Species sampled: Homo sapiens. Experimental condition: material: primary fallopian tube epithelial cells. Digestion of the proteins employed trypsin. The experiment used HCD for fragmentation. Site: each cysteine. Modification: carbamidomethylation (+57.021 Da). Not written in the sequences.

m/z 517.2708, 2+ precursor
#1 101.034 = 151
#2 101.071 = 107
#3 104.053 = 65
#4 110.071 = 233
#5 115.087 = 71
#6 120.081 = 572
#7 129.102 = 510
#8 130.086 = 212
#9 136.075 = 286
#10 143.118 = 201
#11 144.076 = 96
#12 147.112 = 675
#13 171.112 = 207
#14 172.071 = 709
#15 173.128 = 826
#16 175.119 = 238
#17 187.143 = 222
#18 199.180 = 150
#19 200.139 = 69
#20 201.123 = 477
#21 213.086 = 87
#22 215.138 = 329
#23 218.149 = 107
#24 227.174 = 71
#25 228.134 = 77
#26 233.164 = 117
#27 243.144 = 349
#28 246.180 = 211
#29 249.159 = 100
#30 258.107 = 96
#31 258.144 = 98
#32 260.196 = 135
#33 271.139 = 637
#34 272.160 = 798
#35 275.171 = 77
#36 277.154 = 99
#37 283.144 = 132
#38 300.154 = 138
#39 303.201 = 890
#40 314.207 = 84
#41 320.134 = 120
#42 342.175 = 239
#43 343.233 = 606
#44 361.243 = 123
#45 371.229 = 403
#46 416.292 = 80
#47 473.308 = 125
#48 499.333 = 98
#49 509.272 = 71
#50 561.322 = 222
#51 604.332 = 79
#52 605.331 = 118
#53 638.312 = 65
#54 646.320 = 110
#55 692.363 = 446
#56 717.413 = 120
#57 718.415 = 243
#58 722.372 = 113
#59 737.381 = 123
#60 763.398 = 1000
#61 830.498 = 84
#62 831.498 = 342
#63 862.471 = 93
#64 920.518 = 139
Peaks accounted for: y1 +K = 147.112, y2 +L = 260.196, y3 +T = 361.243, y5 +AE = 561.322, y6 +M = 692.363, y7 +A = 763.398, y8 +V = 862.471, b1 +[+43.0058]-G = 101.034, b2 +A = 172.071, b3 +V = 271.139, b4 +A = 342.175, y1-H2O = 129.102, y1-NH3 = 130.086, y3-H2O = 343.233, y5-H2O++ = 272.160, a2 = 144.076, a3 = 243.144, internal AV-CO = 143.118, internal AV = 171.112, internal TL-CO = 187.143, internal TL = 215.138, immonium M = 104.053
Leading candidate: [+43.0058]-GAVAMAETLK
Match probability: 99%
Mods: carbamylation on the N-terminus
Elemental formula: C43H76N12O15S
Calculated monoisotopic mass: 1032.5274 Da
Error: -0.3 ppm
Intensity explained: 51%
Bond coverage: 8 of 9
Protein match: Ran GTPase-activating protein 1 (RANGAP1, P46060)
Protein positions: 252-261